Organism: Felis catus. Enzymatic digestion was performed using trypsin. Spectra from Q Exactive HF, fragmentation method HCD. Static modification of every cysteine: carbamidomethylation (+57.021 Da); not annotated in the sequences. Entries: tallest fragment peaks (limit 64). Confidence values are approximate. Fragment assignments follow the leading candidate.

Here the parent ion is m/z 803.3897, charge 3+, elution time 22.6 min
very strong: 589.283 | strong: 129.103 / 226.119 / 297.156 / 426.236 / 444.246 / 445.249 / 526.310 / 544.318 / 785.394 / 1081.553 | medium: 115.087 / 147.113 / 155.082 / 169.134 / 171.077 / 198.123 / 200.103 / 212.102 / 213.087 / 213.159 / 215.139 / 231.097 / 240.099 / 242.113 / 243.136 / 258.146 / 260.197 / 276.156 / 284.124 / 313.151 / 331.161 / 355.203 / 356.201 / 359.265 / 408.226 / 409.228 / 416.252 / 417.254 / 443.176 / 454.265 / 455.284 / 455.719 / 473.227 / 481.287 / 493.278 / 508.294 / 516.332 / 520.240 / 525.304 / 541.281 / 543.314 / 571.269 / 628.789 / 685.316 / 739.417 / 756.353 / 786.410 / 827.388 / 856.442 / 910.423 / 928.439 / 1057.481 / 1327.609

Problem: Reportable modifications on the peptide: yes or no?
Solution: No, none to report.

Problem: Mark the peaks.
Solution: y1-H2O+ 129.103, y1+ 147.113, y2-H2O+ 258.146, y2+ 276.156, int. PDA 284.124, b3-H2O+ 297.156, int. PSEE 443.176, b10-H2O++ 455.719, int. PQAPV 493.278, b11-H2O++ 520.240, y10++ 541.281, y5-H2O+ 571.269, y5+ 589.283, b13++ 628.789, b7+ 685.316, b8+ 756.353, b9+ 827.388, y8+ 856.442, b10-H2O+ 910.423, b10+ 928.439, b11+ 1057.481, y10+ 1081.553, b14+ 1327.609

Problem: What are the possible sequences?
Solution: KGEGTPDAATEQAAPQAPVPSEEK
Probability: 99%
Also possible: -

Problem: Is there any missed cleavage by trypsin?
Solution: 1 (after K1).

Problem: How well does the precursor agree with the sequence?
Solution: m/z (calc) = 803.3907; error = -1.3 ppm.

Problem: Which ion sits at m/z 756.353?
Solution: m/z 756.353 represents b8+, namely the first 8 residues (KGEGTPDA), charge 1+.

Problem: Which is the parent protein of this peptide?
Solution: Neuromodulin (GAP43, Q6S9D9), residues 114 to 137.